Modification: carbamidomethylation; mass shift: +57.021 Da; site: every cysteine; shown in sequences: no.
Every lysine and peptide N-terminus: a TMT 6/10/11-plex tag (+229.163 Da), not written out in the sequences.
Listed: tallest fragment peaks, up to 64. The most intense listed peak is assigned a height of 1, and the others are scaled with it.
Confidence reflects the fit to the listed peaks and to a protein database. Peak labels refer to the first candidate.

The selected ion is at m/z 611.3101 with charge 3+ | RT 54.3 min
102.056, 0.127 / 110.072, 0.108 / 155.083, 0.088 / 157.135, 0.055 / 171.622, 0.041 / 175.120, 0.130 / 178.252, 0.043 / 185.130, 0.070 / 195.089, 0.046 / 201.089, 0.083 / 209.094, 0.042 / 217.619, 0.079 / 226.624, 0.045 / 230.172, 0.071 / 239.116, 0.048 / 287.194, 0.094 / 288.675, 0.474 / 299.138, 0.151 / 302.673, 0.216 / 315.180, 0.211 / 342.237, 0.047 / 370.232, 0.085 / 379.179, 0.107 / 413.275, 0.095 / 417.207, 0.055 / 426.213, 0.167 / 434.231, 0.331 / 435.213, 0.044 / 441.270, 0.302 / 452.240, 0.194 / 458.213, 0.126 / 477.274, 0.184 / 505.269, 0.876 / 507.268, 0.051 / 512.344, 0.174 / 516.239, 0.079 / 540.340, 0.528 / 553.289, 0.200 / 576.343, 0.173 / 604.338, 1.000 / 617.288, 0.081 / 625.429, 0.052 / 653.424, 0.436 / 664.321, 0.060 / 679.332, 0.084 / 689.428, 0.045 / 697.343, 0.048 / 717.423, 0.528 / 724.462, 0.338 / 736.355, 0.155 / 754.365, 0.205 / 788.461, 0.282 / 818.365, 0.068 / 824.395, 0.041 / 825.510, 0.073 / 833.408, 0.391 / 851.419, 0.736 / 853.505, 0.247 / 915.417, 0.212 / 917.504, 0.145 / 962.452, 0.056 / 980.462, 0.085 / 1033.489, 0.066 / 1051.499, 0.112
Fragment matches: 102.056 immonium E; 110.072 immonium H; 175.120 y1; 230.172 cleaved tag; 287.194 b1; 370.232 b2-CH4SO; 434.231 b2; 441.270 b3-CH4SO; 458.213 y8++; 477.274 a3; 505.269 b3; 540.340 b4-CH4SO; 576.343 a4; 604.338 b4; 653.424 b5-CH4SO; 689.428 a5; 717.423 b5; 724.462 b6-CH4SO; 788.461 b6; 818.365 y7; 853.505 b7-CH4SO; 915.417 y8; 917.504 b7
Suggested sequence: GM(ox)AVLAEPGQTHGM(diox)R
Reliability: 0.85
PTMs: oxidation on M2 and dioxidation on M14; Chemical formula: C72[13C]4H127N22[15N]O25S2; Calculated monoisotopic mass: 1830.8919 Da; Mass error: +9.0 ppm; Intensity explained: 56%; Protein: Cupin 2 conserved barrel domain protein (Dhaf_4381, B8FVI4); Location: 78-92; Taxon: Desulfitobacterium hafniense; Residues whose order the peaks leave open: G9-M14

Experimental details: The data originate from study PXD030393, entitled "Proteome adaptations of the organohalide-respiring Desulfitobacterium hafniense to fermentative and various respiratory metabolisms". Organism of origin: Desulfitobacterium hafniense DCB-2. Experimental condition: strain: DCB-2; material: cells; extract: OFF-Gel peptide fraction; fraction: 09. Peptides were produced with trypsin as the protease. Fragmentation: HCD; instrument: Orbitrap Fusion Lumos.